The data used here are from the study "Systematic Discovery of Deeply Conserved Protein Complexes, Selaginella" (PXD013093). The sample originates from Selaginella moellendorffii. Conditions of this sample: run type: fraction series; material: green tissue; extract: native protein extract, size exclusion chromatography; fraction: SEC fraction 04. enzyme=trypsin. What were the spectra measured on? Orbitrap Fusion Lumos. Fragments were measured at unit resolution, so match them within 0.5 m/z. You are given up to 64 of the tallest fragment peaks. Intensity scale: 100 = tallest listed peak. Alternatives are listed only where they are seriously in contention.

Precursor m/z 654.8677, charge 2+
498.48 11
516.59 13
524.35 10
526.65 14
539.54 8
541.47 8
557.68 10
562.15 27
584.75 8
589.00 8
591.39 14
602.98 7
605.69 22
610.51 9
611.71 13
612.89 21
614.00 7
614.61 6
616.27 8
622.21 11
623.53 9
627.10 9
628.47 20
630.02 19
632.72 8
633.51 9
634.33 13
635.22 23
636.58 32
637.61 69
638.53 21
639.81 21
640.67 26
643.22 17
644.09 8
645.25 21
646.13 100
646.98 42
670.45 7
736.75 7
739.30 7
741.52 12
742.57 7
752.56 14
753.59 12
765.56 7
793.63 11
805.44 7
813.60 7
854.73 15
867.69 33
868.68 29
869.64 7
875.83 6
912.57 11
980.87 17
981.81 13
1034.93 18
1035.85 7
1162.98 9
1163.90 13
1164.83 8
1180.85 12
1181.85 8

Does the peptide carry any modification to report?
No modifications to list.

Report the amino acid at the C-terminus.
Lysine, symbol K.

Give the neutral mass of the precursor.
Using (m/z − 1.00728) × 2, the mass is 1307.721 Da.

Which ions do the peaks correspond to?
y4 516.59, y6 +VH 752.56, y7 +D 867.69, y8 +L 980.87, y9++ +A 526.65, y10++ +A 562.15, y11++ +S 605.69, b6 557.68, b8 +VH 793.63, b10 +QI 1034.93, b11 +Q 1162.98, y4-H2O 498.48, y5-NH3 636.58, b6-H2O 539.54, a8 765.56, p-H2O++ 646.13, y8 13C 981.81, b10 13C 1035.85

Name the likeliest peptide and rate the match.
VSAALDVHQIQK - 99%